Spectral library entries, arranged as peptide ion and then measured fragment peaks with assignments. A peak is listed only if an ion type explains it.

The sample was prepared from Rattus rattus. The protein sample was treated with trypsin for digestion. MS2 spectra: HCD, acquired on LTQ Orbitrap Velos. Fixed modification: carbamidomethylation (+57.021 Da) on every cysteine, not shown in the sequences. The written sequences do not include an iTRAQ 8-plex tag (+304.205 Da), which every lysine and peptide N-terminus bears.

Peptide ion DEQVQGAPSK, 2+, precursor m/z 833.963
101.071 6 Imm-Q
285.156 4 int VQG
305.210 3 tag ion
420.237 100 b1
451.316 6 y1
521.284 19 a2
538.347 3 y2
549.280 36 b2
635.403 4 y3
649.344 13 a3
677.338 39 b3
748.412 6 a4
776.409 6 b4
P(correct): 99%

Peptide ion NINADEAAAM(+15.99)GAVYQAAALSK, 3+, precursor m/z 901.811
136.076 71 Imm-Y
214.119 14 int AAA
271.139 14 int QAA
276.101 79 int AM(+15.99)G
305.208 20 tag ion
316.113 16 int ADE
347.138 22 int AAM(+15.99)G
363.167 22 int YQA
419.253 99 b1
451.315 64 y1
504.343 20 a2
532.336 70 b2
538.347 96 y2
646.379 62 b3
651.432 33 y3
717.417 54 b4
722.470 29 y4
793.508 25 y5
832.443 86 b5
864.542 21 y6
961.483 100 b6
1032.523 78 b7
1103.560 68 b8
1174.594 41 b9
P(correct): 99%

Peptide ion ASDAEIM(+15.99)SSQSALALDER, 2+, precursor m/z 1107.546
112.087 4 Imm-R-NH3
157.107 2 y1-H2O
157.133 3 int AL-CO
158.092 7 y1-NH3
175.119 39 y1
185.128 3 int AL
198.087 2 int SQ-H2O
201.087 3 int AE
216.097 3 int SQ
245.077 3 int DE
272.160 2 int SAL
274.103 3 int SDA
286.150 7 y2-H2O
287.134 10 y2-NH3
304.161 100 y2
305.207 6 tag ion
348.250 6 a1
376.246 42 b1
402.161 4 y3-NH3
419.188 5 y3
435.282 4 a2
445.267 6 b2-H2O
463.277 8 b2
532.270 2 y4
560.293 4 b3-H2O
578.304 49 b3
603.308 6 y5
621.347 3 a4
649.340 15 b4
716.393 3 y6
750.389 9 a5
778.383 28 b5
787.429 5 y7
863.472 4 a6
874.459 4 y8
891.467 8 b6
1002.518 2 y9
1089.553 4 y10
1176.584 3 y11
P(correct): 99%

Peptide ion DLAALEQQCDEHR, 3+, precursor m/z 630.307
101.071 12 Imm-Q
102.055 12 Imm-E
110.071 19 Imm-H
133.043 3 Imm-C(cam)
157.134 6 int LA-CO
158.093 6 y1-NH3
175.119 41 y1
185.129 4 int LA
215.139 4 int LE-CO
239.114 3 int EH-CO
243.135 4 int LE
249.099 7 int EH-H2O
267.109 6 int EH
276.066 3 int CD
294.168 4 y2-H2O
295.152 7 y2-NH3
305.210 3 tag ion
312.178 39 y2
420.237 96 b1
423.210 5 y3-H2O
441.220 24 y3
505.326 11 a2
533.321 66 b2
556.248 9 y4
576.363 12 a3
604.358 100 b3
647.400 9 a4
675.395 69 b4
716.279 16 y5
788.480 9 b5
826.326 3 y6-H2O
827.311 7 y6-NH3
844.337 8 y6
917.521 3 b6
955.372 8 y7-NH3
972.393 5 y7
1083.428 3 y8-H2O
1101.437 4 y8
P(correct): 99%

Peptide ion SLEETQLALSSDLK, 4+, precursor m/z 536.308
101.071 6 Imm-Q
102.055 15 Imm-E
157.133 12 int LA-CO
173.129 5 int LS-CO
185.128 13 int LA
201.124 13 int LS
212.102 4 int TQ-H2O
214.155 4 int QL-CO
230.113 14 int TQ
241.081 4 int EE-H2O
242.150 4 int QL
259.092 4 int EE
272.088 10 int SSD-H2O
282.703 5 y2²⁺
290.098 7 int SSD
305.208 9 tag ion
313.187 4 int QLA
392.241 27 b1
451.315 100 y1
477.330 6 a2
487.315 9 b2-H2O
505.325 29 b2
564.398 23 y2
606.372 4 a3
634.368 40 b3
679.424 7 y3
735.417 4 a4
763.409 32 b4
766.459 8 y4
846.447 9 b5-H2O
853.490 13 y5
864.458 8 b5
964.524 4 a6
974.505 15 b6-H2O
992.517 35 b6
1105.601 5 b7
1176.636 6 b8
P(correct): 99%